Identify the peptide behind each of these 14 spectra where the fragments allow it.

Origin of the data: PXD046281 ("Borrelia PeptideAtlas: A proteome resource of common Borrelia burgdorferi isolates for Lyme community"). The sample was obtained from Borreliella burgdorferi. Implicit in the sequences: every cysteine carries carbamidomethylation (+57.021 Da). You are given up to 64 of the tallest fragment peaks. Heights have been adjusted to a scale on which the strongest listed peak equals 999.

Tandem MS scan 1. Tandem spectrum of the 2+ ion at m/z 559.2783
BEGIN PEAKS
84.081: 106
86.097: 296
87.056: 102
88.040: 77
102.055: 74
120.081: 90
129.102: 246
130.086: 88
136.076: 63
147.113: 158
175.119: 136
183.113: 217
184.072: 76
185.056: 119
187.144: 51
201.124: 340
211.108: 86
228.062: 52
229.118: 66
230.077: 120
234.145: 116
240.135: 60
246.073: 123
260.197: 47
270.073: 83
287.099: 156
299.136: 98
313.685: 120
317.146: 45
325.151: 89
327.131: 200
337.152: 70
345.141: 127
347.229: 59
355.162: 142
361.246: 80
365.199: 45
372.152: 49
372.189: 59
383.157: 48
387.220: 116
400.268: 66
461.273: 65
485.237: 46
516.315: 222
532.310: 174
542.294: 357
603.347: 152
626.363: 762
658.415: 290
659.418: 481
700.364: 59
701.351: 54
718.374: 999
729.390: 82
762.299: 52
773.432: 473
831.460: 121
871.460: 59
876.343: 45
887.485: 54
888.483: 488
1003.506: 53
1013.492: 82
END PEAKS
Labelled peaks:
* 147.11 = y1 +K
* 234.15 = y2 +S
* 347.23 = y3 +L
* 461.27 = y4 +N
* 532.31 = y5 +A
* 603.35 = y6 +A
* 718.37 = y7 +N[+0.9840]
* 831.46 = y8 +I
* 888.48 = y9 +G
* 1003.51 = y10 +N[+0.9840]
* 230.08 = b2 +NN[+0.9840]
* 287.10 = b3 +G
* 129.10 = y1-H2O
* 130.09 = y1-NH3
* 700.36 = y7-H2O
* 701.35 = y7-NH3
* 871.46 = y9-NH3
* 270.07 = b3-NH3
* 383.16 = b4-NH3
* 87.06 = a1
* 372.15 = internal N[+0.9840]AAN
* 84.08 = immonium K-NH3
* 86.10 = immonium L/I
Proposed peptide: NN[+0.9840]GIN[+0.9840]AANLSK
Est. probability: 0.95

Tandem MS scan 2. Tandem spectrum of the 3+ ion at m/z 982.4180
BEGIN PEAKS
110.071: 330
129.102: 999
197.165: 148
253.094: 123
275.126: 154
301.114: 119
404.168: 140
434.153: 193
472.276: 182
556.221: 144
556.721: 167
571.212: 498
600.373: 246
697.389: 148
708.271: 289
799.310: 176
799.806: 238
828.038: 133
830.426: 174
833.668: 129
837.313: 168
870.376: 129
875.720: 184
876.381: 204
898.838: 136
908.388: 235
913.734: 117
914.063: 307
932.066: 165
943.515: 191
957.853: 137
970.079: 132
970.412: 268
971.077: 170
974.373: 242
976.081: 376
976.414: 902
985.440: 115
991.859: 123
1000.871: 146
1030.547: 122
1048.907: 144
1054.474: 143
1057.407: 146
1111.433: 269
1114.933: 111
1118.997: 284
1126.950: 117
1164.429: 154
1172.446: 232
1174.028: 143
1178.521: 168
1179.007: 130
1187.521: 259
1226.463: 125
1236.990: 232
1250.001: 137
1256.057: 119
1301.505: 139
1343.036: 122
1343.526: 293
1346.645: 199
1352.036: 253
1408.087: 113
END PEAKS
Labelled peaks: nothing assigned
Proposed peptide: no reliable match

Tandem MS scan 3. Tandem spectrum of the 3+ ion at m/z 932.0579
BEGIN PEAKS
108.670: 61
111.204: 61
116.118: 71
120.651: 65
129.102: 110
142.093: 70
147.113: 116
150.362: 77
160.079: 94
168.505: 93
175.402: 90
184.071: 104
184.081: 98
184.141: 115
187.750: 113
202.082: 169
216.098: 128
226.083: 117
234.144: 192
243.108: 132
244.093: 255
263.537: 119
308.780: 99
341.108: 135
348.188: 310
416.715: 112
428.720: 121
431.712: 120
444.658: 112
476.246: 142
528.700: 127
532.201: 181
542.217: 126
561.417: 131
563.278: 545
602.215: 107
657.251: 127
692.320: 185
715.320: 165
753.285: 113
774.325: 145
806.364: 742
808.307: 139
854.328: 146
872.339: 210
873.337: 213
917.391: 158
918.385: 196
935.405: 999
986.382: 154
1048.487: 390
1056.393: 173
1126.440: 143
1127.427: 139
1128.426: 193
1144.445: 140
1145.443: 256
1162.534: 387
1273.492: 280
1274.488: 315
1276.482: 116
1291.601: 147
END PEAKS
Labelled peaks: nothing assigned
Proposed peptide: no reliable match

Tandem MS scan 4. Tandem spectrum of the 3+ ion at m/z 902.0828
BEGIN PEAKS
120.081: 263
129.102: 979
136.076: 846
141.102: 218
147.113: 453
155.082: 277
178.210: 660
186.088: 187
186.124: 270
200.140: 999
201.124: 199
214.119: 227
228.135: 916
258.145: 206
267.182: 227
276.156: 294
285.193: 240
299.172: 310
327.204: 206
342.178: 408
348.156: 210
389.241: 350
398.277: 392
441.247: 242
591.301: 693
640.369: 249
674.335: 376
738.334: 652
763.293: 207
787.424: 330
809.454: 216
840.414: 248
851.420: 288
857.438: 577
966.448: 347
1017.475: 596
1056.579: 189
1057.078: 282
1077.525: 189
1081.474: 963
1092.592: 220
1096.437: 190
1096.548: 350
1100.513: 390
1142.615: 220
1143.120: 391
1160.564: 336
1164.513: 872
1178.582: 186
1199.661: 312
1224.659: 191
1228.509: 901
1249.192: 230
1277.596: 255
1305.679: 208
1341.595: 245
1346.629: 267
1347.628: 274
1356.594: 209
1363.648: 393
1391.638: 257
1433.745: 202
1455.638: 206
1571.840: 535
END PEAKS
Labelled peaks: nothing assigned
Proposed peptide: no reliable match

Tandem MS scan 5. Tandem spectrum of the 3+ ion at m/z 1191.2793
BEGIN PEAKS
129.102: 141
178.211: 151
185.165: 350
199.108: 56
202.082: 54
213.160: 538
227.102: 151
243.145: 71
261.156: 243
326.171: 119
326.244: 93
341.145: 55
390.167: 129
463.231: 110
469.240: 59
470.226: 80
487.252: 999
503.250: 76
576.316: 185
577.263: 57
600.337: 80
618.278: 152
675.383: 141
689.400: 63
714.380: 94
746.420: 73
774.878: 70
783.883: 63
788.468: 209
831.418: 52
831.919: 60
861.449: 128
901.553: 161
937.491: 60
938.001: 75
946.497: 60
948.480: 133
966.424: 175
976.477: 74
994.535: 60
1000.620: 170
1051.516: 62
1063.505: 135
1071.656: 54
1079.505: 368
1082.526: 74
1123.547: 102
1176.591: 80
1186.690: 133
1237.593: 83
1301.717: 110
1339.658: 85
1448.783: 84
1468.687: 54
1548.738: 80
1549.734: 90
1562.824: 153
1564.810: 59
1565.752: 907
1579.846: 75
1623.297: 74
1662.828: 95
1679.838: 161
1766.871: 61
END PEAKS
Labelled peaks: nothing assigned
Proposed peptide: none found

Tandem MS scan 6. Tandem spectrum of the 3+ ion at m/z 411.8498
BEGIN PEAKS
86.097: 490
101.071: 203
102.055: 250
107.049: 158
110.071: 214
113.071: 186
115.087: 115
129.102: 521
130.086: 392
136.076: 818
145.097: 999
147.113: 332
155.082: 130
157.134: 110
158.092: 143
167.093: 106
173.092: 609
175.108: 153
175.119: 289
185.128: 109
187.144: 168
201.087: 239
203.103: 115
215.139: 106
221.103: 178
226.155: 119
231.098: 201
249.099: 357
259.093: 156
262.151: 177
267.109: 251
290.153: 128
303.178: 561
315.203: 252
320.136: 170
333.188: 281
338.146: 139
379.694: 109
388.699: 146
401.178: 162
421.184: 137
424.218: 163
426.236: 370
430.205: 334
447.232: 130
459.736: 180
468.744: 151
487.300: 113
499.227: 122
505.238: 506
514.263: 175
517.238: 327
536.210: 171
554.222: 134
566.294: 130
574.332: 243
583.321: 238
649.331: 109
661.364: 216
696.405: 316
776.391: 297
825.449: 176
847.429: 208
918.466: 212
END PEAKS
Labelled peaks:
* 175.12 = y1 +R
* 262.15 = y2 +S
* 333.19 = y3 +A
* 447.23 = y4 +N
* 249.10 = b2 +[-18.0106]-EH
* 320.14 = b3 +A
* 421.18 = b4 +T
* 536.21 = b5 +D
* 158.09 = y1-NH3
* 430.21 = y4-NH3
* 517.24 = y5-NH3
* 221.10 = a2
* 102.06 = immonium E
* 110.07 = immonium H
* 136.08 = immonium Y
Proposed peptide: [-18.0106]-EHATDYSNASR isolated at M+1
Est. probability: 0.99

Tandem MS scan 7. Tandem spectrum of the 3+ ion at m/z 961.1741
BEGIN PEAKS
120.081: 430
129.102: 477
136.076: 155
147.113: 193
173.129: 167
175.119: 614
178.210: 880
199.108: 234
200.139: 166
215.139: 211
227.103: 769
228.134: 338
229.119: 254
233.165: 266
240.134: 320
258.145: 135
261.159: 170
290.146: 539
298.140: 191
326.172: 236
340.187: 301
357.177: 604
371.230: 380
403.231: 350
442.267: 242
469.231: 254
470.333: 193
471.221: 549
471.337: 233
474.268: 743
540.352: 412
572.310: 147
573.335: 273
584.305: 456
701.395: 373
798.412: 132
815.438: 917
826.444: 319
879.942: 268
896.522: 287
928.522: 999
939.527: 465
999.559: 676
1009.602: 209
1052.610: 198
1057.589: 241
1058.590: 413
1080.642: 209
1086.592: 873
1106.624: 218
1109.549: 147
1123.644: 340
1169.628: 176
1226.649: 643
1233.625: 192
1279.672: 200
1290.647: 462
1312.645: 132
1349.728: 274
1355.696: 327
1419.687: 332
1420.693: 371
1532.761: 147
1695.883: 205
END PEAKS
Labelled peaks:
* 175.12 = y1 +R
* 290.15 = y2 +D
* 403.23 = y3 +I
* 474.27 = y4 +A
* 573.34 = y5 +V
* 701.40 = y6 +Q
* 815.44 = y7 +N
* 928.52 = y8 +L
* 999.56 = y9 +A
* 1086.59 = y10 +S
* 1233.63 = y11 +M[+15.9949]
* 1290.65 = y12 +G
* 1419.69 = y13 +E
* 1532.76 = y14 +L
* 879.94 = y16++ +PE
* 939.53 = b8
* 1052.61 = b9 +I
* 1123.64 = b10 +A
* 1349.73 = b12 +PE
* 798.41 = y7-NH3
* 1169.63 = y11-CH4SO
* 1226.65 = y12-CH4SO
* 1355.70 = y13-CH4SO
* 1106.62 = b10-NH3
* 199.11 = internal PE-CO
* 200.14 = internal NI-CO
* 227.10 = internal PE
* 228.13 = internal NI
* 229.12 = internal N[+0.9840]I
* 298.14 = internal APE
* 340.19 = internal PEL
* 469.23 = internal PELE
* 1420.69 = y13 iso1
Proposed peptide: [+42.0106]-AIEN[+0.9840]IKNIIAPELEGM[+15.9949]SALNQVAIDR
Est. probability: 0.98

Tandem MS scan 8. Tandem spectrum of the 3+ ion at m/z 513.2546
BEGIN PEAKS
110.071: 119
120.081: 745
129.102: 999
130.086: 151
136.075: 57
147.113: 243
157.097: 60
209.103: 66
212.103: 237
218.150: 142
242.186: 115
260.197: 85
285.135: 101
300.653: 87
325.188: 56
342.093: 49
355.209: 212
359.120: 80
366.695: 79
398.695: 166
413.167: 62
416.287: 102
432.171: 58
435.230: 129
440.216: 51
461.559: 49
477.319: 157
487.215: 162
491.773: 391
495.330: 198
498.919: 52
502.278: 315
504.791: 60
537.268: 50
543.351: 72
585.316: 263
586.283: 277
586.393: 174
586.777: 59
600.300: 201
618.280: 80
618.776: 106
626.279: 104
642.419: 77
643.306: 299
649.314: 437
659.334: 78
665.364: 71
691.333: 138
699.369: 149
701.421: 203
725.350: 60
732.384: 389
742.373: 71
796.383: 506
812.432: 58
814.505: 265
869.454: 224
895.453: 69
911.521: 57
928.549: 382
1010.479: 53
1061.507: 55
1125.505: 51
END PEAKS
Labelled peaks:
* 147.11 = y1 +K
* 218.15 = y2 +A
* 355.21 = y3 +H
* 502.28 = y4 +F
* 649.31 = y5 +M[+15.9949]
* 796.38 = y6 +F
* 398.70 = y6++
* 895.45 = y7 +V
* 1010.48 = y8 +D
* 1125.51 = y9 +D
* 691.33 = y11++ +KQ
* 129.10 = y1-H2O
* 130.09 = y1-NH3
* 585.32 = y5-CH4SO
* 732.38 = y6-CH4SO
* 366.70 = y6-CH4SO++
* 1061.51 = y9-CH4SO
* 618.28 = y10-H2O++
* 618.78 = y10-NH3++
* 659.33 = y11-CH4SO++
* 359.12 = internal QDD
* 432.17 = internal M[+15.9949]FH
* 487.22 = internal KQDD
* 110.07 = immonium H
* 120.08 = immonium F
Proposed peptide: [+42.0106]-LKQDDVFM[+15.9949]FHAK isolated at M+1
Est. probability: 0.90
Lower-ranked matches: [+42.0106]-LKQ[+0.9840]DDVFM[+15.9949]FHAK (confidence 0.10)
The 1 Da shift has two readings: isotope or deamidation.

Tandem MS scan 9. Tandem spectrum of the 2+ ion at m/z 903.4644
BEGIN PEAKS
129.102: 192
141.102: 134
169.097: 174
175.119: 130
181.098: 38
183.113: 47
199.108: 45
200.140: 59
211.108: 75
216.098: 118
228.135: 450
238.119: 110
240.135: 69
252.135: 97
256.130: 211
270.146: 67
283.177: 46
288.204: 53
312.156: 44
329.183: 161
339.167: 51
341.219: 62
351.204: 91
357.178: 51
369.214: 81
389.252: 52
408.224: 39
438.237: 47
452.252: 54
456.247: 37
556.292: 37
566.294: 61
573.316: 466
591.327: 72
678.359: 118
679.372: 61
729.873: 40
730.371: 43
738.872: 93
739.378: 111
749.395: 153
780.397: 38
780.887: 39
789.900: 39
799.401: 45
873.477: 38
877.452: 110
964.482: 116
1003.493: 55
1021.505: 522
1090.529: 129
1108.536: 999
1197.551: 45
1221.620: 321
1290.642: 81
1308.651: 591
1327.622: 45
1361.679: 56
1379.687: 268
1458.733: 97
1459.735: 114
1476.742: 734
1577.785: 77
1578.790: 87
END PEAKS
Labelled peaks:
* 175.12 = y1 +R
* 288.20 = y2 +L
* 389.25 = y3 +T
* 591.33 = y4 +W[+15.9949]
* 678.36 = y5 +S
* 749.40 = y6 +A
* 877.45 = y7 +Q
* 964.48 = y8 +S
* 1021.51 = y9 +G
* 1108.54 = y10 +S
* 1221.62 = y11 +L
* 1308.65 = y12 +S
* 1379.69 = y13 +A
* 1476.74 = y14 +P
* 738.87 = y14++
* 1577.79 = y15 +T
* 228.14 = b2 +IN
* 329.18 = b3 +T
* 573.32 = y4-H2O
* 1003.49 = y9-H2O
* 1090.53 = y10-H2O
* 1290.64 = y12-H2O
* 1361.68 = y13-H2O
* 1458.73 = y14-H2O
* 1459.74 = y14-NH3
* 729.87 = y14-H2O++
* 730.37 = y14-NH3++
* 780.40 = y15-H2O++
* 780.89 = y15-NH3++
* 211.11 = b2-NH3
* 312.16 = b3-NH3
* 408.22 = b4-H2O
* 566.29 = b6-H2O
* 679.37 = b7-H2O
* 200.14 = a2
* 141.10 = internal PA-CO
* 169.10 = internal PA
* 181.10 = internal TP-H2O
* 199.11 = internal TP
* 216.10 = internal NT
* 238.12 = internal PAS-H2O
* 252.14 = internal TPA-H2O
* 256.13 = internal PAS
* 270.15 = internal TPA
* 357.18 = internal TPAS
* 369.21 = internal PASL
* 456.25 = internal PASLS
* 739.38 = y14++ iso1
* 1578.79 = y15 iso1
Proposed peptide: INTPASLSGSQASW[+15.9949]TLR isolated at M+1
Est. probability: 0.99

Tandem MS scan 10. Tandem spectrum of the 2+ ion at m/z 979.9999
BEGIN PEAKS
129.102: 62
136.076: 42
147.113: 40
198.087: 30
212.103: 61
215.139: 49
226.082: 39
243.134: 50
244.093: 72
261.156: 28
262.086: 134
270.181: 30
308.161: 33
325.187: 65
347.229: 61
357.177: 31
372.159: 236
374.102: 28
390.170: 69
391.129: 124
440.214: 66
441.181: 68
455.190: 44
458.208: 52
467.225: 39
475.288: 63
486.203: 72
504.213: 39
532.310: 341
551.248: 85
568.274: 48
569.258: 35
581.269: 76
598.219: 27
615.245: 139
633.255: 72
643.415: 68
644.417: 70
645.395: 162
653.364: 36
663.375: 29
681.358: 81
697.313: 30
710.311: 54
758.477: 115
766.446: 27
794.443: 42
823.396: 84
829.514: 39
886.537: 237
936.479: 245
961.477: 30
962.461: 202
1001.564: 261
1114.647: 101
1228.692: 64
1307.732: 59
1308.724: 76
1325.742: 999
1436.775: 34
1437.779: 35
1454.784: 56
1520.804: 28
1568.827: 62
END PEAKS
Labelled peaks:
* 147.11 = y1 +K
* 347.23 = y3 +SL
* 475.29 = y5 +GA
* 532.31 = y6 +G
* 645.40 = y7 +I
* 758.48 = y8 +L
* 829.51 = y9 +A
* 886.54 = y10 +G
* 1001.56 = y11 +D
* 1114.65 = y12 +I
* 1228.69 = y13 +N
* 1325.74 = y14 +P
* 663.38 = y14++
* 1454.78 = y15 +E
* 1568.83 = y16 +N
* 243.13 = b2 +EL
* 390.17 = b3 +M[+15.9949]
* 504.21 = b4 +N
* 633.26 = b5 +E
* 129.10 = y1-H2O
* 1307.73 = y14-H2O
* 1308.72 = y14-NH3
* 1436.78 = y15-H2O
* 372.16 = b3-H2O
* 440.21 = b4-CH4SO
* 486.20 = b4-H2O
* 569.26 = b5-CH4SO
* 615.25 = b5-H2O
* 215.14 = a2
* 212.10 = internal PN
* 226.08 = internal NE-H2O
* 244.09 = internal NE
* 262.09 = internal M[+15.9949]N
* 325.19 = internal PNI
* 357.18 = internal IDGA
* 391.13 = internal M[+15.9949]NE
* 455.19 = internal NEPN
* 568.27 = internal PNIDGA
* 1437.78 = y15-H2O iso1
Proposed peptide: ELM[+15.9949]NEPNIDGALIGGASLK isolated at M+1
Est. probability: 0.99

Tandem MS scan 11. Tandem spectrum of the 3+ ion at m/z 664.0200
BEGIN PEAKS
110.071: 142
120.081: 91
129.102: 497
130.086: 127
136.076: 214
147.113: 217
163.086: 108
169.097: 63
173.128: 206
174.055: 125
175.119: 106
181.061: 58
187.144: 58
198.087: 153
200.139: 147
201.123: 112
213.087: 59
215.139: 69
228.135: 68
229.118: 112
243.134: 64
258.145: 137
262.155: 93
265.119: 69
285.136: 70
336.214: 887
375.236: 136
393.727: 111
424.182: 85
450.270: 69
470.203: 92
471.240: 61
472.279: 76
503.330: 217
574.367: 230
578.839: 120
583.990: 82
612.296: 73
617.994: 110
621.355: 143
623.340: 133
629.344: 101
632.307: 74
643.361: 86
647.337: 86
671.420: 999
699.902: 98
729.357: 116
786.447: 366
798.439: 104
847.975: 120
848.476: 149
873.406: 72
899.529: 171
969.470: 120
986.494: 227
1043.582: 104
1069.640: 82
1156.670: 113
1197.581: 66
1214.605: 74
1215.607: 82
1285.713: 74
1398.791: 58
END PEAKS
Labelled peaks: nothing assigned
Proposed peptide: unidentified

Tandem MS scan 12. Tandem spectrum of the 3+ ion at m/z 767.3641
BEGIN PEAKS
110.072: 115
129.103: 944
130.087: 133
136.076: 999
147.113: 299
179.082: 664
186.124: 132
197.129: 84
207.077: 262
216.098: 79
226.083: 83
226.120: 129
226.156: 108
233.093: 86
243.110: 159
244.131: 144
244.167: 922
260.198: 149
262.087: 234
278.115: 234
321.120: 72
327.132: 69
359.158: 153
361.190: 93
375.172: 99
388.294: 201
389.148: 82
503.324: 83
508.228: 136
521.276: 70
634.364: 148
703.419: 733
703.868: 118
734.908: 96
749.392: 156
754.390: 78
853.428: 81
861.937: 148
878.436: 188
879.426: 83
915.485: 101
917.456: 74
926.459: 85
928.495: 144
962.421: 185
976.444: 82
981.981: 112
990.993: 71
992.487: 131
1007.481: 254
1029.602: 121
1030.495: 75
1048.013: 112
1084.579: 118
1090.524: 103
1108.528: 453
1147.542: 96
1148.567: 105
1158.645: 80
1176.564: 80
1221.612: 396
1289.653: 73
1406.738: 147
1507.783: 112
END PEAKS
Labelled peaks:
* 147.11 = y1 +K
* 260.20 = y2 +L
* 388.29 = y3 +K
* 503.32 = y4 +D
* 634.36 = y5 +M
* 749.39 = y6 +D
* 878.44 = y7 +E
* 1007.48 = y8 +E
* 1108.53 = y9 +T
* 1221.61 = y10 +L
* 1406.74 = y12 +GK
* 703.87 = y12++
* 1507.78 = y13 +T
* 754.39 = y13++
* 861.94 = y15++ +NT
* 926.46 = y16++ +E
* 129.10 = y1-H2O
* 130.09 = y1-NH3
* 1090.52 = y9-H2O
* 853.43 = y15-NH3++
* 917.46 = y16-H2O++
* 981.98 = y17-NH3++
* 375.17 = internal MDK
* 136.08 = immonium Y
* 879.43 = y7 iso1
Proposed peptide: [+42.0106]-YNQENTTGKLTEEDMDKLK isolated at M+1
Est. probability: 0.75
Lower-ranked matches: [+42.0106]-YN[+0.9840]QENTTGKLTEEDMDKLK (confidence 0.20)
The 1 Da shift has two readings: isotope or deamidation.

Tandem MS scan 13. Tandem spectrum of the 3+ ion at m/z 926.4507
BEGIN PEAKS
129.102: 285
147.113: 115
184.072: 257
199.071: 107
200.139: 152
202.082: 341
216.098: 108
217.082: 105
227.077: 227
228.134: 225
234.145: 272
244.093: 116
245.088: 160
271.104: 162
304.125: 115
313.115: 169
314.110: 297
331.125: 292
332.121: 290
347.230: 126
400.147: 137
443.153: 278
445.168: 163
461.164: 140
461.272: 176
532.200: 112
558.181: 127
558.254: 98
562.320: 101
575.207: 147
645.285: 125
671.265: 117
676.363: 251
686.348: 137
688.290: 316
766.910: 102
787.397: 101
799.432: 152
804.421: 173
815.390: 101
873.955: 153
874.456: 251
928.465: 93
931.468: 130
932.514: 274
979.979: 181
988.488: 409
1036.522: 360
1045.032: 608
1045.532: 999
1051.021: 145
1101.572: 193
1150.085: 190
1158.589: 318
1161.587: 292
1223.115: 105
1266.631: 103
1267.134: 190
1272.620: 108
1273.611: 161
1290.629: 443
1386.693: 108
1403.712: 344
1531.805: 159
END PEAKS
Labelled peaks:
* 147.11 = y1 +K
* 234.15 = y2 +S
* 347.23 = y3 +L
* 461.27 = y4 +N
* 562.32 = y5 +T
* 676.36 = y6 +N
* 804.42 = y7 +Q
* 932.51 = y8 +K
* 1161.59 = y10 +ND
* 1290.63 = y11 +E
* 1403.71 = y12 +I
* 1531.81 = y13 +K
* 873.96 = y15++ +SQ
* 931.47 = y16++ +D
* 988.49 = y17++ +N
* 1045.03 = y18++ +L
* 1101.57 = y19++ +I
* 1158.59 = y20++ +N
* 1223.12 = y21++ +E
* 1266.63 = y22++ +S
* 129.10 = y1-H2O
* 787.40 = y7-NH3
* 1272.62 = y11-H2O
* 1273.61 = y11-NH3
* 1386.69 = y12-NH3
* 979.98 = y17-NH3++
* 1036.52 = y18-NH3++
* 1150.09 = y20-NH3++
* 217.08 = a2
* 200.14 = internal NI-CO
* 216.10 = internal SQ
* 228.13 = internal NI
* 244.09 = internal EN
* 313.12 = internal SEN-H2O
* 331.13 = internal SEN
* 445.17 = internal NDSQ
* 874.46 = y15++ iso1
* 1045.53 = y18++ iso1
* 1267.13 = y22++ iso1
Proposed peptide: [+42.0106]-SN[+0.9840]SENILNDSQKIENDKQNTNLSK isolated at M+1
Est. probability: 0.85

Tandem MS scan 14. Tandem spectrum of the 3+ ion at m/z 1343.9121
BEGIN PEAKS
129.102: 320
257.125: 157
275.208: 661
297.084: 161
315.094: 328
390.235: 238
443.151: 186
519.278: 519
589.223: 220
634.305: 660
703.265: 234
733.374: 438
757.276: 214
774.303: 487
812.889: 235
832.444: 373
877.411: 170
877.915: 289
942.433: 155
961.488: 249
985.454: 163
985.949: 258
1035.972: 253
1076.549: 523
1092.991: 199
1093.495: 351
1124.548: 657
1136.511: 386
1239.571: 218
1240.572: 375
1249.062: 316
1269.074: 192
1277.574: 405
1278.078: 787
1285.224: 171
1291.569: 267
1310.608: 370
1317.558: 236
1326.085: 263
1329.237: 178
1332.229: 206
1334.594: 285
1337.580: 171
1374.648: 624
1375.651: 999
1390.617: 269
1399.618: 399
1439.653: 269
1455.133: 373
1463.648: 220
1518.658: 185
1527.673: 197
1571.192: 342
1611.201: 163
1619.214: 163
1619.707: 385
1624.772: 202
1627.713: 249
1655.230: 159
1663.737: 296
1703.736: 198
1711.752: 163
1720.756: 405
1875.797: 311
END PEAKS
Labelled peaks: nothing assigned
Proposed peptide: no peptide assigned